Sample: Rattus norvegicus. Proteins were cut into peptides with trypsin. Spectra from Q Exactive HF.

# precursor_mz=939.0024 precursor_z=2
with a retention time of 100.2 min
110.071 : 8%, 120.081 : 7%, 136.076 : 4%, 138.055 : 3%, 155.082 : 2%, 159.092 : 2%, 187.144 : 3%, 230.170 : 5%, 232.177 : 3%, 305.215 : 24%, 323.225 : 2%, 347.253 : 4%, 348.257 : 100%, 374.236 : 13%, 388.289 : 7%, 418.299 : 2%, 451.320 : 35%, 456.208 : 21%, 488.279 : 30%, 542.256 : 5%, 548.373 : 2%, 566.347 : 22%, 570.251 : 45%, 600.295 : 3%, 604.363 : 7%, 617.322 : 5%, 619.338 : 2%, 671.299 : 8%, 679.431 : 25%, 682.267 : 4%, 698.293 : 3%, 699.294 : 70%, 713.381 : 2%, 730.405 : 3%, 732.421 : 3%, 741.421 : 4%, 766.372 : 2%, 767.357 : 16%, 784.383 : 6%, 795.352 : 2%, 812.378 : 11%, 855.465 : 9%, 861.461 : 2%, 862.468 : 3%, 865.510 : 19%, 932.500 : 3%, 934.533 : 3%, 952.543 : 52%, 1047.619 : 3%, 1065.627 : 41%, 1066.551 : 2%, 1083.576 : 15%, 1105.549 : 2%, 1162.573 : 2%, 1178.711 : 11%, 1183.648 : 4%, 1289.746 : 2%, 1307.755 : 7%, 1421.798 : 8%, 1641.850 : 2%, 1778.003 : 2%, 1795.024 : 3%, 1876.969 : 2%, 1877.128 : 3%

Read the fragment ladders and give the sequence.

The neutral mass is 1875.990 Da for the 2+ precursor at m/z 939.0024.

y series, read from the C-terminus, starting from water plus a proton (19.018):
y1 451.320: +432.302 = K(+304.21)
y2 566.347: +115.027 = D
y3 679.431: +113.084 = L/I
y4 865.510: +186.079 = W
y5 952.543: +87.033 = S
y6 1065.627: +113.084 = L/I
y7 1178.711: +113.084 = L/I
y8 1307.755: +129.044 = E
y9 1421.798: +114.043 = N
From the last y ion up to MH+: 455.20 = C(+47.98) with the terminal +304.21

b ions, from the N-terminus, starting at a proton (1.007):
b1 456.208: +455.201 = C(+47.98) with the terminal +304.21
b2 570.251: +114.043 = N
b3 699.294: +129.043 = E
b4 812.378: +113.084 = L/I

Answer: the peptide is (tmtpro)-C(triox)NEIISWLDK(tmtpro), with calculated mass 1875.990 Da. The steps do not tell L from I, so the letters chosen there are not shown by the ladders.

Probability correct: 0.90
Peak annotations: y1 451.320; y2 566.347; y3 679.431; y4 865.510; y5 952.543; y6 1065.627; y7 1178.711; y8 1307.755; y9 1421.798; b1 456.208; b2 570.251; b3 699.294; b4 812.378; y5-H2O 934.533; y6-H2O 1047.619; y8-H2O 1289.746; b3-NH3 682.267; b4-NH3 795.352; a2 542.256; a3 671.299; a4 784.383; imm. W 159.092; intact tag 305.215